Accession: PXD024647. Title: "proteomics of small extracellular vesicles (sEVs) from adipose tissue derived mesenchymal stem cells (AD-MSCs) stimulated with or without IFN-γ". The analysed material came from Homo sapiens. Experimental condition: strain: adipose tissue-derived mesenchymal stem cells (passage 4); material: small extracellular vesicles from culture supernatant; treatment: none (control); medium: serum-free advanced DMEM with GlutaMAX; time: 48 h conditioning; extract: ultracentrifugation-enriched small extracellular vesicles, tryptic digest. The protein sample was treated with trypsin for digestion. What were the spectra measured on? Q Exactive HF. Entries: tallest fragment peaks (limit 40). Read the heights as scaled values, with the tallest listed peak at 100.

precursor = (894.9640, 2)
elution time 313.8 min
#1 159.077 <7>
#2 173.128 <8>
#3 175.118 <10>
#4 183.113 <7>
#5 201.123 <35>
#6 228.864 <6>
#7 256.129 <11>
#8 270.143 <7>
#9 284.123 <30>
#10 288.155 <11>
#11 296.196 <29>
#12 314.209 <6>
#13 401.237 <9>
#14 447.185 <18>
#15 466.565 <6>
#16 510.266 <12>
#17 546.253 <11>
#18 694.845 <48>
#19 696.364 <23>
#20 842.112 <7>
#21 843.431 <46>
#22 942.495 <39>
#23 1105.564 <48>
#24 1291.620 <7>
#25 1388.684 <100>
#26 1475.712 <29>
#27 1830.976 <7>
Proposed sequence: ISLSPE[+57.0215]YVFSVSTFR, 90%
PTMs: carbamidomethylation on E6 | Formula: C83H125N19O25 | Explained intensity: 94% | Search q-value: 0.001 | From protein: Collagen alpha-3(VI) chain (COL6A3, P12111) | Protein's organism: Homo sapiens | Neutral mass: 1787.913 Da | Stretches of unproven order: I1-S2, S10-V11, S12-F14
Fragment annotation: 173.13 [a2] | 175.12 [y1] | 183.11 [b2-H2O] | 201.12 [b2] | 256.13 [int PE[+57.0215]-CO] | 270.14 [int SLS-H2O] | 284.12 [int PE[+57.0215]] | 288.16 [int SLS] | 296.20 [b3-H2O] | 314.21 [b3] | 401.24 [b4] | 447.19 [int PE[+57.0215]Y] | 510.27 [y4] | 546.25 [int PE[+57.0215]YV] | 694.85 [y11++] | 696.36 [y6] | 843.43 [y7] | 942.50 [y8] | 1105.56 [y9] | 1291.62 [y10] | 1388.68 [y11] | 1475.71 [y12]